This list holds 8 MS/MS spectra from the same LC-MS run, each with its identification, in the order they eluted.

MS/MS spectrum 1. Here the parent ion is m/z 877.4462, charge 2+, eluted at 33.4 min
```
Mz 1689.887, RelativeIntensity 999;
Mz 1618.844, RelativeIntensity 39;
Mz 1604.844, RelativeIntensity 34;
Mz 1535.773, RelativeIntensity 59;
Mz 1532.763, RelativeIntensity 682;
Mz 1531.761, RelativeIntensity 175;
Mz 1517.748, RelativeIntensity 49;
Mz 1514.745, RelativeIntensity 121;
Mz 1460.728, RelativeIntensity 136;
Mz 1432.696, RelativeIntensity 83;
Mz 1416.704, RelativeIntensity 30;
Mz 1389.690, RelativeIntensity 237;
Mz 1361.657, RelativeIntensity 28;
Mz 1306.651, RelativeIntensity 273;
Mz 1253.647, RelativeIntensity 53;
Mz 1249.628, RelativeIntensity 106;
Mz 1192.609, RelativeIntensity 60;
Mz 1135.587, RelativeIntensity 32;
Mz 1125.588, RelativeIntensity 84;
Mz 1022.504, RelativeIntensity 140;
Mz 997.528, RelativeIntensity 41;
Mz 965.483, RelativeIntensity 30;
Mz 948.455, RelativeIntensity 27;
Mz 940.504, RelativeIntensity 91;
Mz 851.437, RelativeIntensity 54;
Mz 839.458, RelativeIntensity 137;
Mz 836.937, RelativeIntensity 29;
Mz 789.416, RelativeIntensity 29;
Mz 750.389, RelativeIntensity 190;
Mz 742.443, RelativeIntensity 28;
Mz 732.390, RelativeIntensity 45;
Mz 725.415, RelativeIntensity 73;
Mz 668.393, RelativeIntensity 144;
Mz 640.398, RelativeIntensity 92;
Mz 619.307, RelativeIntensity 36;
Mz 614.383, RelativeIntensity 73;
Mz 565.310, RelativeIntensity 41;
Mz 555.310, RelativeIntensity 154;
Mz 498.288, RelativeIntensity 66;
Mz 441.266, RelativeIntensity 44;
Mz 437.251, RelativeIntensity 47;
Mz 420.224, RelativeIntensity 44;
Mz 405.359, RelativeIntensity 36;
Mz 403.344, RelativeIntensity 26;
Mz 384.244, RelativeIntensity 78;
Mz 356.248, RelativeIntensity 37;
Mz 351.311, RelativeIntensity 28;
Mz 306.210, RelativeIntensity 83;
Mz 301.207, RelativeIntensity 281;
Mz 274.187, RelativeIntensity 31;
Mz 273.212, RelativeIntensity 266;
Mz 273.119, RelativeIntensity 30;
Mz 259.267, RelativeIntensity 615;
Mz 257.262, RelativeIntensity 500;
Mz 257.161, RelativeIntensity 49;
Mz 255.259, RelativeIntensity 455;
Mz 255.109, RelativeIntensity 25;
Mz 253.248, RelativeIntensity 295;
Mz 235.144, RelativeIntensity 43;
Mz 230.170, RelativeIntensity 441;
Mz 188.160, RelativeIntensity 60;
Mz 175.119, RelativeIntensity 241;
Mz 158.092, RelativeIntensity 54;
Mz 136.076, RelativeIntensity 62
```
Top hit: [+229.1629]-AM[+15.9949]GGGIGNTGQQYVR
How sure: confident, 99%
Not ruled out: nothing close
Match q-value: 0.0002; Source protein: Dehydrin (KIW84_011009, A0A9D4YMF5)
Fragment matches:
ion	m/z
immonium Y	136.08
y1-NH3	158.09
y1	175.12
cleaved tag	230.17
GNT-H2O internal	255.11
y2-NH3	257.16
GNT internal	273.12
a1	273.21
y2	274.19
b1	301.21
b2-CH4SO	384.24
y3-NH3	420.22
y3	437.25
b3-CH4SO	441.27
b4-CH4SO	498.29
b5-CH4SO	555.31
y4	565.31
b5	619.31
b6-CH4SO	668.39
b7-CH4SO	725.42
b6	732.39
y6	750.39
b7	789.42
b8-CH4SO	839.46
y7	851.44
b9-CH4SO	940.50
y8-NH3	948.46
y8	965.48
b10-CH4SO	997.53
y9	1022.50
b11-CH4SO	1125.59
y10	1135.59
y11	1192.61
y12	1249.63
b12-CH4SO	1253.65
y13	1306.65
y14-CH4SO	1389.69
b13-CH4SO	1416.70

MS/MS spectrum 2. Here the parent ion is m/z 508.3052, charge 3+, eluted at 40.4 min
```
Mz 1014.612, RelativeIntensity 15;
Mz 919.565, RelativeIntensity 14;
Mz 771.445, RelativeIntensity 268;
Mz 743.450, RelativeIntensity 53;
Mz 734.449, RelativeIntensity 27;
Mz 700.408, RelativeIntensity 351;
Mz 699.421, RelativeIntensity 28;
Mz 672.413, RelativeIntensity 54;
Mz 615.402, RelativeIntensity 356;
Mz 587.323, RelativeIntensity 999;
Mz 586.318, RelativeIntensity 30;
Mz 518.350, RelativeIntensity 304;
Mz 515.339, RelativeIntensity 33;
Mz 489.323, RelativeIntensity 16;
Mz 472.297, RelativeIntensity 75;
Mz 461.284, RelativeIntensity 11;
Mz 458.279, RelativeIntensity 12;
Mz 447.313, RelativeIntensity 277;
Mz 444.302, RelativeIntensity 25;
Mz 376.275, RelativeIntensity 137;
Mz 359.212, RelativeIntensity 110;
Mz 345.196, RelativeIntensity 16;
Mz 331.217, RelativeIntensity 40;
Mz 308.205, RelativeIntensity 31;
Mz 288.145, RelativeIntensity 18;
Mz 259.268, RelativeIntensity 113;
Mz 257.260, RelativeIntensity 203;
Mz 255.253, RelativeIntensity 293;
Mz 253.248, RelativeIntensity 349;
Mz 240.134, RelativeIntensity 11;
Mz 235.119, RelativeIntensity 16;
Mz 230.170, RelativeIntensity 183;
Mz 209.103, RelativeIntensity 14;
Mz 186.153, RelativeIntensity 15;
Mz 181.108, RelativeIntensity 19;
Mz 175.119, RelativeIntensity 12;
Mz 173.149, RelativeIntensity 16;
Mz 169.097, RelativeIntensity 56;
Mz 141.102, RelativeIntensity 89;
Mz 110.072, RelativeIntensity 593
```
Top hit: [+229.1629]-ELDIAHPAAK[+229.1629]
How sure: confident, 99%
Not ruled out: nothing close
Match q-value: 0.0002; Source protein: T-complex protein 1 subunit gamma (KIW84_013250, A0A9D5BJK4)
Fragment matches:
ion	m/z
immonium H	110.07
PA-CO internal	141.10
PA internal	169.10
AH-CO internal	181.11
AH internal	209.10
cleaved tag	230.17
HP internal	235.12
PAA internal	240.13
y4++	308.21
a1	331.22
b1	359.21
y1	376.28
a2	444.30
y2	447.31
b2	472.30
y3	518.35
b3	587.32
y4	615.40
a4	672.41
b4	700.41
a5	743.45
b5	771.45

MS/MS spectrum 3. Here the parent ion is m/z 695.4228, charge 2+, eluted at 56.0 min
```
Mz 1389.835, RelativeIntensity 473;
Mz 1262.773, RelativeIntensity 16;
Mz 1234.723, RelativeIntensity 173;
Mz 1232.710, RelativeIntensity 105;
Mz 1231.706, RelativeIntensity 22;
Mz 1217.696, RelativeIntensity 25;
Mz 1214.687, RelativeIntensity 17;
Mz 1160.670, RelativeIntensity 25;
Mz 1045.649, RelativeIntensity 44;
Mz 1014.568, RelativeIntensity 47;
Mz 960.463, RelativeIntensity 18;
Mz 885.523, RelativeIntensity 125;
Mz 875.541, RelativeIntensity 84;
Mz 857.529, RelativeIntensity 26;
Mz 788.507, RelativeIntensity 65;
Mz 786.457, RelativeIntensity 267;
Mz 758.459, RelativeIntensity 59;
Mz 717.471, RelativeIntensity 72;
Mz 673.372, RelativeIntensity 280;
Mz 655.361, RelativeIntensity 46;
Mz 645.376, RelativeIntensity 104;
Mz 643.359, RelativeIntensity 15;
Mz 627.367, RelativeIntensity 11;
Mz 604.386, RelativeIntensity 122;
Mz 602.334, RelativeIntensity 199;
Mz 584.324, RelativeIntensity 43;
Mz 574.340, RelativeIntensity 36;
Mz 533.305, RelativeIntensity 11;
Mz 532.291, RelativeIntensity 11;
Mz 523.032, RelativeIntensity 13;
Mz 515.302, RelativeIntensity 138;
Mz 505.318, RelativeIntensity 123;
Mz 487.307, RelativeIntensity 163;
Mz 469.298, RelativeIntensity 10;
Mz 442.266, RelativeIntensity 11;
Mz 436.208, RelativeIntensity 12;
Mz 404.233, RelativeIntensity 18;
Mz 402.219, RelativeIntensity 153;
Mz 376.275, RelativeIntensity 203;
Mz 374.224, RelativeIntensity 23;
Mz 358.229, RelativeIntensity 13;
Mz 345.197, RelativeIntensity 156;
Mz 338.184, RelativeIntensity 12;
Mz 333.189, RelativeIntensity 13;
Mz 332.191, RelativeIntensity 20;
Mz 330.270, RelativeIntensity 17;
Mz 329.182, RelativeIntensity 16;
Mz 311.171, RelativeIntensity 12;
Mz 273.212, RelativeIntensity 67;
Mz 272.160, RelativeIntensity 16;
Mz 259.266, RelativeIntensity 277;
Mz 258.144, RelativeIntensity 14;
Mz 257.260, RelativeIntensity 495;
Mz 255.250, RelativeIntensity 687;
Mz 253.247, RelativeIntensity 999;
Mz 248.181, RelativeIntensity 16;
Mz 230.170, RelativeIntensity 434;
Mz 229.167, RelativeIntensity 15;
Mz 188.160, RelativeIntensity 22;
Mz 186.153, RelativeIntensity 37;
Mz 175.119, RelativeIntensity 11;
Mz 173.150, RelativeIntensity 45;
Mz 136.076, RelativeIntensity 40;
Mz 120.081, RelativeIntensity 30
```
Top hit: [+229.1629]-DGLSALVEK[+229.1629]
How sure: confident, 99%
Not ruled out: nothing close
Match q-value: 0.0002; Source protein: Serpin domain-containing protein (KIW84_051541, A0A9D4WMC9)
Fragment matches:
ion	m/z
cleaved tag	230.17
GLS internal	258.14
LSA internal	272.16
GLSA internal	329.18
b1	345.20
a2	374.22
y1	376.28
b2	402.22
a3	487.31
y2	505.32
b3	515.30
a4	574.34
b4-H2O	584.32
b4	602.33
y3	604.39
a5	645.38
b5-H2O	655.36
b5	673.37
y4	717.47
a6	758.46
b6	786.46
y5	788.51
y6-H2O	857.53
y6	875.54
b7	885.52
b8	1014.57
y8	1045.65
precursor	1389.84

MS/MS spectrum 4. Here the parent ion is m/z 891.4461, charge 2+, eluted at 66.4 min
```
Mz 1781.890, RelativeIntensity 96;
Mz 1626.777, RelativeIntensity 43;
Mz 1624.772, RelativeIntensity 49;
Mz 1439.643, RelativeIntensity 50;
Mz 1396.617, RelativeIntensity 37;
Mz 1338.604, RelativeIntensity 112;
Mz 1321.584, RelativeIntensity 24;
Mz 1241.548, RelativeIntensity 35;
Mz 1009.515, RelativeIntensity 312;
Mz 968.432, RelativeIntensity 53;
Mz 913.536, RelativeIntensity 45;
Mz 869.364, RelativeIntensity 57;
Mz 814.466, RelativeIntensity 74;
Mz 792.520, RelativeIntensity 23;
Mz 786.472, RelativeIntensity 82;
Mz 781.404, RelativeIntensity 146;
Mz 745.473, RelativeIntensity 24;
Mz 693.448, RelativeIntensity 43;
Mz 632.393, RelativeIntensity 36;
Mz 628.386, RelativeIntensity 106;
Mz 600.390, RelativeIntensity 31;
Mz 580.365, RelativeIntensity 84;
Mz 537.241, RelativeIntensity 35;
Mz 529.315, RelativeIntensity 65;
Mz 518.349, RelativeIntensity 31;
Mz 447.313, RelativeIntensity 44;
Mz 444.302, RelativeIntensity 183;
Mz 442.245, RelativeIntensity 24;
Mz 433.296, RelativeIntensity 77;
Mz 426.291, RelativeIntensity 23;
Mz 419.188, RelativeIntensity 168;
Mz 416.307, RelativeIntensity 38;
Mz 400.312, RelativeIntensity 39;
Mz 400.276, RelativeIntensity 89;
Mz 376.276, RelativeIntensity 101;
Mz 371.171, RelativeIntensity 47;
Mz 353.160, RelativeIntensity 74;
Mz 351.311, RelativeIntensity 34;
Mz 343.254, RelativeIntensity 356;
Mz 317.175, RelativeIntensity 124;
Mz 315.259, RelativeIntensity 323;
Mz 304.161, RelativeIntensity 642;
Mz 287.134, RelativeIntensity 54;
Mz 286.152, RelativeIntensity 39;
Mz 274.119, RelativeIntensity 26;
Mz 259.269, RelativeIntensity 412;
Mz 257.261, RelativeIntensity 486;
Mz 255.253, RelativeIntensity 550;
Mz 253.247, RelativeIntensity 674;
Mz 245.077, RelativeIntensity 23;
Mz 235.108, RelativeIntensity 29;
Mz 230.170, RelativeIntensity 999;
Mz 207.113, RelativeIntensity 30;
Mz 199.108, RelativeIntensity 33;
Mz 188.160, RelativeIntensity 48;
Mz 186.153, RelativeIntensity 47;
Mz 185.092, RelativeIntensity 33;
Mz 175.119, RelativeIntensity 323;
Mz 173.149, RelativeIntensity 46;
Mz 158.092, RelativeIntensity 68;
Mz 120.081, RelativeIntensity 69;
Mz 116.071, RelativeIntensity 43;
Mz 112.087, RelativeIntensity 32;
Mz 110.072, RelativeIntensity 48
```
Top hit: [+229.1629]-ITPSWVSFTDDER
How sure: confident, 99%
Not ruled out: nothing close
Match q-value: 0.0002; Source protein: Luminal-binding protein 4 (KIW84_070677, A0A9D4ZUW7)
Fragment matches:
ion	m/z
immonium R-NH3	112.09
immonium F	120.08
y1-NH3	158.09
y1	175.12
cleaved tag	230.17
y2-H2O	286.15
y2-NH3	287.13
y2	304.16
a1	315.26
b1	343.25
PSW-H2O internal	353.16
PSW internal	371.17
a2	416.31
y3	419.19
b2-H2O	426.29
b2	444.30
a4	600.39
b4	628.39
a5	786.47
b5	814.47
y7	869.36
b6	913.54
y8	968.43
y10	1241.55
y11	1338.60
y12	1439.64
precursor	1781.89

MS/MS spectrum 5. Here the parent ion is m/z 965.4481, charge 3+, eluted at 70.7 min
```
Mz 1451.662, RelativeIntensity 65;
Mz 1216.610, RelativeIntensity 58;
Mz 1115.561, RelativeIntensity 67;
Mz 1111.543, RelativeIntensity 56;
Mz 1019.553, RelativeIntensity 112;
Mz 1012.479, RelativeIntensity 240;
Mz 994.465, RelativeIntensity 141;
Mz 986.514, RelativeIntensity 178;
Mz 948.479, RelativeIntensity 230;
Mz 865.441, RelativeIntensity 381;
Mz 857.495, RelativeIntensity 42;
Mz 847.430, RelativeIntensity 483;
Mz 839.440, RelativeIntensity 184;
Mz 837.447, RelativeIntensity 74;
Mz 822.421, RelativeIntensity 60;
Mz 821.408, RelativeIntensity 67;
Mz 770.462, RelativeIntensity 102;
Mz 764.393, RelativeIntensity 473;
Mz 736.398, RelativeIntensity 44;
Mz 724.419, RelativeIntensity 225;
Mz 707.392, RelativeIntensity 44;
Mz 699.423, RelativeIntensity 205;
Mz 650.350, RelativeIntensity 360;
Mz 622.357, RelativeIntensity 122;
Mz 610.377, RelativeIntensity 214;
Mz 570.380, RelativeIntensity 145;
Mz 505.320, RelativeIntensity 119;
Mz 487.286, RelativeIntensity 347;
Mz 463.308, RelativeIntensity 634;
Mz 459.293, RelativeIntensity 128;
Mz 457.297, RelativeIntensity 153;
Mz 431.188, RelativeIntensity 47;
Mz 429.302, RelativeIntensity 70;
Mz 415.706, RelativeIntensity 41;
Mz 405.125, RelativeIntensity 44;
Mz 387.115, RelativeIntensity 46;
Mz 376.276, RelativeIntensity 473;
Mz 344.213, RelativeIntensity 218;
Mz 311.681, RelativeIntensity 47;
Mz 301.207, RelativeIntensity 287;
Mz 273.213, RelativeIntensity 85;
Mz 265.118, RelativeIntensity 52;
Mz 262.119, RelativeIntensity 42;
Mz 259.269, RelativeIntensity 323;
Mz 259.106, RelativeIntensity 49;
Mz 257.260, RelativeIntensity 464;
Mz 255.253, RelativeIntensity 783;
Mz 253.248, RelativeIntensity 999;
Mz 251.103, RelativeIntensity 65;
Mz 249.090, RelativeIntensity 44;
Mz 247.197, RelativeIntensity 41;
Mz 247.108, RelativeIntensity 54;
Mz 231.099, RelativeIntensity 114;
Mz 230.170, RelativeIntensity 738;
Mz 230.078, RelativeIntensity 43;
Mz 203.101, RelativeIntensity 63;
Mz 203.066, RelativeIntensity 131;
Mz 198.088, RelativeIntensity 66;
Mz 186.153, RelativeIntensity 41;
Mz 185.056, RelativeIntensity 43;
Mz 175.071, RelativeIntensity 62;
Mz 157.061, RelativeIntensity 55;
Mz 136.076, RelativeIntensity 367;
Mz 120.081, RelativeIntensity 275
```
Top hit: [+229.1629]-AWYNTM[+15.9949]VSDSDYTEFDNFSK[+229.1629]
How sure: confident, 99%
Not ruled out: nothing close
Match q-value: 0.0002
Fragment matches:
ion	m/z
immonium F	120.08
immonium Y	136.08
SD-CO internal	175.07
SD-H2O internal	185.06
SD internal	203.07
TE-CO internal	203.10
DN internal	230.08
cleaved tag	230.17
TE internal	231.10
YT-H2O internal	247.11
TM[+15.9949] internal	249.09
NF internal	262.12
YT internal	265.12
a1	273.21
b1	301.21
y1	376.28
SDSD internal	405.13
a2	459.29
y2	463.31
b2	487.29
y3	610.38
a3	622.36
b3	650.35
y4-NH3	707.39
y4	724.42
a4	736.40
b4	764.39
y5-NH3	822.42
a5	837.45
y5	839.44
b5-H2O	847.43
b5	865.44
b6-CH4SO	948.48
y6	986.51
b6-H2O	994.47
b6	1012.48
b7	1111.54
y7	1115.56
y8	1216.61
b11-CH4SO	1451.66

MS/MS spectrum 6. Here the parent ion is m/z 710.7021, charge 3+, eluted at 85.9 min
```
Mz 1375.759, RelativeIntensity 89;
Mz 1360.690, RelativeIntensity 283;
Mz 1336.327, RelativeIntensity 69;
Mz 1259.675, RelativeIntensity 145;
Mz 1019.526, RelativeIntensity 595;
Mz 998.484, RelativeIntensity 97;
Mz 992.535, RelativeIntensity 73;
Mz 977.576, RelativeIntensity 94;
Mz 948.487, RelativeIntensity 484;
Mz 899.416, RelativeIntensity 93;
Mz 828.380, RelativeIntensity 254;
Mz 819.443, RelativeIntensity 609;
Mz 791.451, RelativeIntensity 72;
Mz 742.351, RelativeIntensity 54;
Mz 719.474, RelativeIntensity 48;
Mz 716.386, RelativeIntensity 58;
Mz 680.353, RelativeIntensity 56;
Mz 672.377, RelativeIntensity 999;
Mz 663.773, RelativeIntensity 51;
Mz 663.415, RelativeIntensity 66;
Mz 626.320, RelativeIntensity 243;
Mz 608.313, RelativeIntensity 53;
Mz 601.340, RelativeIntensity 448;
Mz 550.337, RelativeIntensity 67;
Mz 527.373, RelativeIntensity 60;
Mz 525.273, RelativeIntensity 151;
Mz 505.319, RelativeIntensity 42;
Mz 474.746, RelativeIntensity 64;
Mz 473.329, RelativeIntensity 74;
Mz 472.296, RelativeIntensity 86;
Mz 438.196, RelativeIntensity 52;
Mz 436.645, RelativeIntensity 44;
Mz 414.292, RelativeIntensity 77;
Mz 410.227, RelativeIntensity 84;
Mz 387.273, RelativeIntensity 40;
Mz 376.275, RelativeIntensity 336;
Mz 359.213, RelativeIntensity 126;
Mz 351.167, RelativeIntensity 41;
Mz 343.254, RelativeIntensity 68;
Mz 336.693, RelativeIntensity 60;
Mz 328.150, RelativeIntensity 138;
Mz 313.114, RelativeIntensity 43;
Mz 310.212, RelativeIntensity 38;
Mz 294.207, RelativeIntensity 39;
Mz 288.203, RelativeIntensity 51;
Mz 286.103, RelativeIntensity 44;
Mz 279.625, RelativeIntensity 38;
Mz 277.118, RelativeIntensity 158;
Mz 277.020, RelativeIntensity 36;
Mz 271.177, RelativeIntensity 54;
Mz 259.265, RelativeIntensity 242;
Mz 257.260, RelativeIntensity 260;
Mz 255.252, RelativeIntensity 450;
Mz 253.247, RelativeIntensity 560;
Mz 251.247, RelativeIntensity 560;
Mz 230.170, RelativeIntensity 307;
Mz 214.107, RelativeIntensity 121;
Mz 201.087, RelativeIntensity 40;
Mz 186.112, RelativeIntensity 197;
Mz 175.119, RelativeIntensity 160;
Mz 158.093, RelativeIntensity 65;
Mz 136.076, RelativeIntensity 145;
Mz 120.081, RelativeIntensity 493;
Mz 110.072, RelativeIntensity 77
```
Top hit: [+229.1629]-ELEAFEALVASDTC[+45.9877]K[+229.1629]
How sure: fairly confident, 90%
Not ruled out: nothing close
Source protein: Peroxisomal fatty acid beta-oxidation multifunctional protein mfp2 (KIW84_014301, A0A9D5GZ09)
Fragment matches:
ion	m/z
immonium F	120.08
EA internal	201.09
cleaved tag	230.17
FE internal	277.12
b1	359.21
y1	376.28
b2	472.30
y2	525.27
b3	601.34
y3-H2O	608.31
y3	626.32
b4	672.38
a5	791.45
b5	819.44
y5	828.38
y6	899.42
b6	948.49
y7	998.48
b7	1019.53

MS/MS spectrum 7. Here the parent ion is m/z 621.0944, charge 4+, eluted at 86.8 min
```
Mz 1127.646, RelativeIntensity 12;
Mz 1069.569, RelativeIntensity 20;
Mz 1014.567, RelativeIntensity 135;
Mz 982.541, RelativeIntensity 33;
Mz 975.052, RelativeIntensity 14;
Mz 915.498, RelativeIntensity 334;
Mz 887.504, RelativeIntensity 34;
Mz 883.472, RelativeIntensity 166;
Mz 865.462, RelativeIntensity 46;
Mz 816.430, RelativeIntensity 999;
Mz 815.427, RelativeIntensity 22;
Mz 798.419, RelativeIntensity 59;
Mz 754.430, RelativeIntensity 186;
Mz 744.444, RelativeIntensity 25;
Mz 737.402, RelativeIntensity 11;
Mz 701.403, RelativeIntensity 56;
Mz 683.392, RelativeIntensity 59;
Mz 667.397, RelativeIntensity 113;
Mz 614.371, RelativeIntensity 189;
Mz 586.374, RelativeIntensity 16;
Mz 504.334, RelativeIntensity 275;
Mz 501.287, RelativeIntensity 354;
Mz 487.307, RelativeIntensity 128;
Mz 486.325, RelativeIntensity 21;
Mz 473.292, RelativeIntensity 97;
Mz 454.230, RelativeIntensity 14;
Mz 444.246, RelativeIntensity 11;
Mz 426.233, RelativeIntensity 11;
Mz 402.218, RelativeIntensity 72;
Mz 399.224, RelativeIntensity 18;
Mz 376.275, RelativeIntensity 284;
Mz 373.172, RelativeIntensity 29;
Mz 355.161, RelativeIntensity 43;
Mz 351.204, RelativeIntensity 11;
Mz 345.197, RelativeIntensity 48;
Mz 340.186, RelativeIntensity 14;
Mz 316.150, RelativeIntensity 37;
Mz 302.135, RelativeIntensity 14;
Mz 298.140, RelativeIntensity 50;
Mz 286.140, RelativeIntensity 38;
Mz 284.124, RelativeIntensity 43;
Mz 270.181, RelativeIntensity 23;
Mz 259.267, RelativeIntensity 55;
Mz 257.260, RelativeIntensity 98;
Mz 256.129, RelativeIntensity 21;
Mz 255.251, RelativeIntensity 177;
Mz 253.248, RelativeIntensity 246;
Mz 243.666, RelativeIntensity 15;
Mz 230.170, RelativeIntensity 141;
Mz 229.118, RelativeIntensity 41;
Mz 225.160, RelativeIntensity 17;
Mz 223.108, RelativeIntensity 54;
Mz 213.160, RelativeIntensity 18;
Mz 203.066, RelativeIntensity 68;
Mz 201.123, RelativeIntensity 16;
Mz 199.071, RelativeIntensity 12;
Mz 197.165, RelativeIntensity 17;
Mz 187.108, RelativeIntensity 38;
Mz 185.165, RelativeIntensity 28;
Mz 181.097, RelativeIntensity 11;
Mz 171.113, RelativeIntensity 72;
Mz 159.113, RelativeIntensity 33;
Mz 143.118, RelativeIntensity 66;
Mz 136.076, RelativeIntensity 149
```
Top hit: [+229.1629]-DGVLSDVVLGLDSVESYQK[+229.1629]
How sure: confident, 99%
Not ruled out: nothing close
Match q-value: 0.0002; Source protein: Aldose 1-epimerase (KIW84_010805, A0A9D4YN18)
Fragment matches:
ion	m/z
immonium Y	136.08
LG-CO internal	143.12
SV-CO internal	159.11
LG internal	171.11
VL-CO internal	185.17
SV internal	187.11
LS internal	201.12
SD internal	203.07
VL internal	213.16
LD internal	229.12
cleaved tag	230.17
GVL internal	270.18
SDV-H2O internal	284.12
GLD internal	286.14
LSD-H2O internal	298.14
SDV internal	302.14
LSD internal	316.15
b1	345.20
GLDS internal	373.17
y1	376.28
LGLD internal	399.22
b2	402.22
a3	473.29
y2-H2O	486.33
y2-NH3	487.31
b3	501.29
y2	504.33
a4	586.37
b4	614.37
y3	667.40
b5-H2O	683.39
b5	701.40
y4-NH3	737.40
y4	754.43
b6-H2O	798.42
b6	816.43
y5-H2O	865.46
y5	883.47
a7	887.50
b7	915.50
y6	982.54
b8	1014.57
y7	1069.57
b9	1127.65

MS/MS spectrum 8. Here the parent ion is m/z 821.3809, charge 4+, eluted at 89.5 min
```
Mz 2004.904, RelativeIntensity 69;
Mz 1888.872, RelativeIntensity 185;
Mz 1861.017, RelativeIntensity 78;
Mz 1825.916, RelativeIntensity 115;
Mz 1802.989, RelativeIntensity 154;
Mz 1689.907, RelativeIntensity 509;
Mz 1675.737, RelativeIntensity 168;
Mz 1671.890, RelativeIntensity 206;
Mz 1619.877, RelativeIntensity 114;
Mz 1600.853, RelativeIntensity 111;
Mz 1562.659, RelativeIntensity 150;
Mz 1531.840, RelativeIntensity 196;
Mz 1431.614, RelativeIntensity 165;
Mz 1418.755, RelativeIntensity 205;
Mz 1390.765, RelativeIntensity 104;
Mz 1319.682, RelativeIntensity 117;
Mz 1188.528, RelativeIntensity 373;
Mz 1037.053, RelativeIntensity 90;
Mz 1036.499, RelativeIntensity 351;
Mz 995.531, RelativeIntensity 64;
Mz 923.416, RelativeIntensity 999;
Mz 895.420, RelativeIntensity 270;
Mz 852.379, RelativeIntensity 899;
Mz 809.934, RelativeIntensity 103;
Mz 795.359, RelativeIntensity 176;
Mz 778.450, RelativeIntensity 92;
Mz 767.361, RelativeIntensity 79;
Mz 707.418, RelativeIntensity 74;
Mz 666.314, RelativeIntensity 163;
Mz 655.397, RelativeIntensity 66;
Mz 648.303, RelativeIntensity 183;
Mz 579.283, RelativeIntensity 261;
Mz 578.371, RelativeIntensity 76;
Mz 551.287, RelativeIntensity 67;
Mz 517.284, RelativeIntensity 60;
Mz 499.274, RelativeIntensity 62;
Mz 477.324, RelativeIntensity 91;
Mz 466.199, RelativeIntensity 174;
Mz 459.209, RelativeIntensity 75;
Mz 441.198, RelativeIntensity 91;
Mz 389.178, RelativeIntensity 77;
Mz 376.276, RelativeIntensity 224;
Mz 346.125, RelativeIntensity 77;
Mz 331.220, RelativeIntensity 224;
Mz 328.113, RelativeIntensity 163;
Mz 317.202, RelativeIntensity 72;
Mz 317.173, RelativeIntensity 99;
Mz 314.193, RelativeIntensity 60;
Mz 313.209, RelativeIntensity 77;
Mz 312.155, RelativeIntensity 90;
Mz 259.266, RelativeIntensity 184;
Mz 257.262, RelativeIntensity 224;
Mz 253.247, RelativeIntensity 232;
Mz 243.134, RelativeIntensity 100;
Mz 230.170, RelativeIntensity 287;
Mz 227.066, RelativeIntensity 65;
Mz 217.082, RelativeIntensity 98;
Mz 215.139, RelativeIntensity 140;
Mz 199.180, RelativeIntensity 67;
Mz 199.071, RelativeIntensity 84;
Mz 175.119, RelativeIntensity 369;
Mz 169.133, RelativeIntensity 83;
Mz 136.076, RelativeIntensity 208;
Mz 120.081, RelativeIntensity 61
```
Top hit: [+229.1629]-SC[+45.9877]ISEGAIIEDTLLMGADYYETDADRR
How sure: fairly confident, 90%
Not ruled out: nothing close
Fragment matches:
ion	m/z
immonium Y	136.08
y1	175.12
SE-H2O internal	199.07
TL internal	215.14
SE internal	217.08
cleaved tag	230.17
IE internal	243.13
y2-H2O	313.21
y2-NH3	314.19
b1	317.20
EDT-H2O internal	328.11
y2	331.22
EDT internal	346.13
IEDT internal	459.21
b2	466.20
y4-H2O	499.27
y4	517.28
a3	551.29
b3	579.28
b4-H2O	648.30
b4	666.31
a5	767.36
b5	795.36
b6	852.38
a7	895.42
b7	923.42
b8	1036.50
y9	1188.53
y12	1431.61
y13	1562.66
y14	1675.74
y17	2004.90

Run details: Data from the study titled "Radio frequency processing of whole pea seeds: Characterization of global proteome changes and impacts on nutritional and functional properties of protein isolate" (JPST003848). Sample species: Lathyrus oleraceus subsp. oleraceus. Experimental condition: material: seed protein isolate. Digestion enzyme: trypsin. Acquisition instrument: Q Exactive.